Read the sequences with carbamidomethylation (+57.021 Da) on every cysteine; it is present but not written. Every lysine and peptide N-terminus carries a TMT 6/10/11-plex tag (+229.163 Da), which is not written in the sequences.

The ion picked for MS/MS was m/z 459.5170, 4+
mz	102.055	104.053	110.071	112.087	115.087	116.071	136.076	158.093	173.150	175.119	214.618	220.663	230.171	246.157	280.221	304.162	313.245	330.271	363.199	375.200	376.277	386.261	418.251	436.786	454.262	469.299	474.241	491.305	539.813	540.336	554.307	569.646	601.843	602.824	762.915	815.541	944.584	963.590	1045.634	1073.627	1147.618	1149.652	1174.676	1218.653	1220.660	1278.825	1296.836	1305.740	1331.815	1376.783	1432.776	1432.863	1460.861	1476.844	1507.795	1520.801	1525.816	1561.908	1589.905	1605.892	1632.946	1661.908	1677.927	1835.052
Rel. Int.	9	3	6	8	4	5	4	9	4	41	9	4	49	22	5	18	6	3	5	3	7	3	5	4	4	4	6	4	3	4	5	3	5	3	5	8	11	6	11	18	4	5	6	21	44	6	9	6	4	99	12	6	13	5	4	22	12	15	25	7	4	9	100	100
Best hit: EKEEKEEAR (good)
Modifications: only the fixed ones
Calculated monoisotopic mass: 1834.0405 Da
Intensity explained: 35%
Backbone bonds with an ion: 5 of 8
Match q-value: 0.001
Matched peaks:
102.06	immonium E
112.09	immonium R-NH3
158.09	y1-NH3+
175.12	y1+
230.17	tag ion
246.16	y2+
375.20	y3+
1331.82	b5+
1432.86	a6+
1460.86	b6+
1476.84	y8+
1561.91	a7+
1589.91	b7+
1835.05	precursor+

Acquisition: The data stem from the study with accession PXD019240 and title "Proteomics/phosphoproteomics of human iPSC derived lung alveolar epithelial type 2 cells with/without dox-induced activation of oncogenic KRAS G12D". Sample organism: Homo sapiens. Conditions of this sample: strain: iPSC line with NKX2-1 GFP and SFTPC tdTomato reporters; material: iPSC-derived alveolar epithelial type 2 cells; genotype: doxycycline-inducible KRAS G12D in AAVS1; extract: whole proteome; tmt mix: doxycycline vs vehicle. Protease for the digest: trypsin. Recorded on Q Exactive HF-X. These are deconvoluted peaks, so an ion of higher charge, the precursor included, can appear at its 1+ m/z.